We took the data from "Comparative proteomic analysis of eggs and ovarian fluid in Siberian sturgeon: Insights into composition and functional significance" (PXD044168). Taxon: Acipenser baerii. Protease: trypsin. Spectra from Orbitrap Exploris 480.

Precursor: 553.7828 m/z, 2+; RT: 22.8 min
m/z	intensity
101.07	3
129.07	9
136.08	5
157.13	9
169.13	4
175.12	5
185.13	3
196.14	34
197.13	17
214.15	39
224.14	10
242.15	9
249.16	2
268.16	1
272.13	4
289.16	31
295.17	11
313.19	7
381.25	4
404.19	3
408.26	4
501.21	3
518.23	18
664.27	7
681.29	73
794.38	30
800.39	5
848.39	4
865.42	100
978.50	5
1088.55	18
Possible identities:
1) QIAIYNDNR: 0.99
Modified residues: none
Theoretical neutral mass: 1105.5516 Da
Cleavages seen: 8 of 8
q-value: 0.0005
Observed mass: 1105.551 Da
Cleavage: one end was not made by the enzyme
Order not fixed by the main ion series: none
Fragment annotation: 101.07 a1; 136.08 imm Y; 157.13 int IA-CO; 175.12 y1; 185.13 int IA; 214.15 a2; 224.14 b2-H2O; 242.15 b2; 272.13 y2-NH3; 289.16 y2; 295.17 b3-H2O; 313.19 b3; 404.19 y3; 408.26 b4-H2O; 501.21 y4-NH3; 518.23 y4; 664.27 y5-NH3; 681.29 y5; 794.38 y6; 800.39 b7-H2O; 848.39 y7-NH3; 865.42 y7; 978.50 y8